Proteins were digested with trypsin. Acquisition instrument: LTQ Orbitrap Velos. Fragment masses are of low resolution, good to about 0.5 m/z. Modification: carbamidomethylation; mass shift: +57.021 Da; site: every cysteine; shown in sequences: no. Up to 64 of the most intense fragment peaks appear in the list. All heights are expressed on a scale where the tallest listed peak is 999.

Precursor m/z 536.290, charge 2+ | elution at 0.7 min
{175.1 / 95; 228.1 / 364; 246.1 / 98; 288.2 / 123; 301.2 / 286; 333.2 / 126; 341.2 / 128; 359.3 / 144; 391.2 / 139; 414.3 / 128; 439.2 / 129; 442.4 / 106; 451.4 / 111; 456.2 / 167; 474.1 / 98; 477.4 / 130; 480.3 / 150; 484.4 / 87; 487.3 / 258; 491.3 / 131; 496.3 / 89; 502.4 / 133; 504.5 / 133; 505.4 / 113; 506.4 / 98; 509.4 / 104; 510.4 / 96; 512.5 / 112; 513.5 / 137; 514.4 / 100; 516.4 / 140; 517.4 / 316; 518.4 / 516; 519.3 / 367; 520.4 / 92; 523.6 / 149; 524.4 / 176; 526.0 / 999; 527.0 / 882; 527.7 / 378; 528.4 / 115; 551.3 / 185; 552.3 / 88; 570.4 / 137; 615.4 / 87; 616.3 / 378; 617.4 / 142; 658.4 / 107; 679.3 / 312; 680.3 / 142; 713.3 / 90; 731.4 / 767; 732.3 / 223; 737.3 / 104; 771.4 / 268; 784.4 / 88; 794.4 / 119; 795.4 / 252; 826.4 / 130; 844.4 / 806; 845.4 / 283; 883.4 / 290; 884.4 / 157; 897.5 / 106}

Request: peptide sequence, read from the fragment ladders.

The 2+ precursor ion, m/z 536.290, has neutral mass 1070.565 Da.

In the y series, reading runs from the C-terminus and begins at water plus a proton (19.018):
y1 175.1: +156.1 = R
y2 288.2: +113.1 = L/I
y3 359.3: +71.1 = A
y4 487.3: +128.0 = K/Q
y5 616.3: +129.0 = E
y6 731.4: +115.1 = D
y7 844.4: +113.0 = L/I
The whole peptide (MH+) lies 227.2 above the last y ion, matching maybe A + R, or K/Q + V, or L/I + N; order not shown

b series | from N-terminus | start H+ (1.007):
b2 228.1: +227.1 = maybe A + R, or K/Q + V, or L/I + N; order not shown
b3 341.2: +113.1 = L/I
b4 456.2: +115.0 = D
b6 713.3: +257.1 = maybe A + W, or C(+57.02) + P, or E + K/Q, or R + T; order not shown
b7 784.4: +71.1 = A
b8 897.5: +113.1 = L/I
The gap from the last b ion to the whole peptide (MH+, less water) is 156.1, which corresponds to R

Together the steps give [227.1]LDE(K/Q)ALR, with each open stretch written as its mass. L stands for leucine or isoleucine, which have the same mass.

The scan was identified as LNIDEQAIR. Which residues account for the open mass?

The gap of 227.1 is LN, calculated 227.127.
Calculated mass 1070.572 Da; observed 1070.565 Da.

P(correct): 99%
Fragment ions: 844.4 y7, 731.4 y6, 616.3 y5, 527.7 precursor-H2O²⁺, 228.1 b2, 845.4 y7 isotope, 487.3 y4, 732.3 y6 isotope, 456.2 b4, 359.3 y3, 617.4 y5 isotope, 439.2 b4-NH3, 341.2 b3, 288.2 y2, 897.5 b8, 175.1 y1, 713.3 b6, 784.4 b7